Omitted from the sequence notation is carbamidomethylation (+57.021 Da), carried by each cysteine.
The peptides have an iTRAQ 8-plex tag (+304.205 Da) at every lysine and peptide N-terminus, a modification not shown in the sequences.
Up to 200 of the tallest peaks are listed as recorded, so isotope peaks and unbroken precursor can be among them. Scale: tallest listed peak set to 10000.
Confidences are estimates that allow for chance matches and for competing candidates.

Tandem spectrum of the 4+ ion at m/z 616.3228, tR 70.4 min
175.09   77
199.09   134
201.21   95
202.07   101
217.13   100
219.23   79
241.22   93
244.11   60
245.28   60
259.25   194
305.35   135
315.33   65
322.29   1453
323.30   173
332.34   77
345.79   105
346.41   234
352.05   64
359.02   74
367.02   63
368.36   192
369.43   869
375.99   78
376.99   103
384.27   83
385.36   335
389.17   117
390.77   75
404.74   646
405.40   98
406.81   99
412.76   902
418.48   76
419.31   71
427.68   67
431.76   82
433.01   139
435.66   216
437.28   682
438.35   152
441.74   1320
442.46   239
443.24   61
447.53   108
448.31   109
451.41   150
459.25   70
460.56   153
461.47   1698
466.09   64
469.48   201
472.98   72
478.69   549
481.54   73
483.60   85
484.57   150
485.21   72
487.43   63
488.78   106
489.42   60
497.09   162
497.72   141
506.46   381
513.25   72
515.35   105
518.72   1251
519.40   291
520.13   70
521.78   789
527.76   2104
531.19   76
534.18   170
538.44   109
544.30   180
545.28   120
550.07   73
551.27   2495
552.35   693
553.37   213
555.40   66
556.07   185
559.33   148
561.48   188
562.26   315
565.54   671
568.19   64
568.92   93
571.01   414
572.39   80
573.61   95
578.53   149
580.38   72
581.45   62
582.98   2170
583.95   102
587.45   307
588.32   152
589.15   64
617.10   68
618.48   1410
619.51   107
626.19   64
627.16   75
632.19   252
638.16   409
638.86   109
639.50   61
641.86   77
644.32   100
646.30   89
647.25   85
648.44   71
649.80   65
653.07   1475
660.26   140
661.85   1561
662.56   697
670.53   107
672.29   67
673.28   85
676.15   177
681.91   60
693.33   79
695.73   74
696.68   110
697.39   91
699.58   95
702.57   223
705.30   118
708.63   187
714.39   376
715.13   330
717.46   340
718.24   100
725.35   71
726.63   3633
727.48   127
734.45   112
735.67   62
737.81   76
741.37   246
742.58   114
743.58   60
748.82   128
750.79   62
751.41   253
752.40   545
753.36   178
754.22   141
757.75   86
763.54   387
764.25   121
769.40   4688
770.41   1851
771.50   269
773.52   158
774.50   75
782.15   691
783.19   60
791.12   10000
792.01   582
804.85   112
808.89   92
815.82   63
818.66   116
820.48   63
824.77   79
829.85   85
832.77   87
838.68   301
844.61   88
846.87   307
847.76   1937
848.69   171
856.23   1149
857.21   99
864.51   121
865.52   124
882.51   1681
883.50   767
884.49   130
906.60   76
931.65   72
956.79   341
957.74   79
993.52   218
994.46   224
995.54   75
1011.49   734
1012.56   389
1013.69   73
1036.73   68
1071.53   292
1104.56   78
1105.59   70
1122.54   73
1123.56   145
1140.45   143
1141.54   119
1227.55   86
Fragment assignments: 322.29 (y2) | 369.43 (b1++) | 385.36 (y5++) | 437.28 (y3) | 438.35 (y3 M+1) | 441.74 (y6++) | 461.47 (b3++) | 506.46 (y7++) | 518.72 (b4++) | 551.27 (y4) | 552.35 (y4 M+1) | 571.01 (y8++) | 582.98 (b5++) | 618.48 (b6++) | 653.07 (b7-H2O++) | 661.85 (b7++) | 717.46 (b8-H2O++) | 726.63 (b8++) | 751.41 (y5-H2O) | 752.40 (y5-NH3) | 753.36 (y5-NH3 M+1) | 769.40 (y5) | 770.41 (y5 M+1) | 791.12 (b9++) | 847.76 (b10++) | 882.51 (y6) | 883.50 (y6 M+1) | 956.79 (b11++) | 993.52 (y7-H2O) | 994.46 (y7-NH3) | 995.54 (y7-NH3 M+1) | 1011.49 (y7) | 1012.56 (y7 M+1)
ID: KALDQASEEIW(+31.99)NDFR, 90%
Modifications: dioxidation on W11
Monoisotopic mass: 2461.2699 Da

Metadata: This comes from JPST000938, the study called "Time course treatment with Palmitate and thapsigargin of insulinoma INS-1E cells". The biological material was derived from Rattus rattus. Sample conditions: material: INS-1E insulinoma cells; strain: INS-1E. Peptides were produced with trypsin as the protease. Measured on LTQ Orbitrap Velos (CID). Low-resolution MS/MS; allow 0.5 m/z on fragment masses.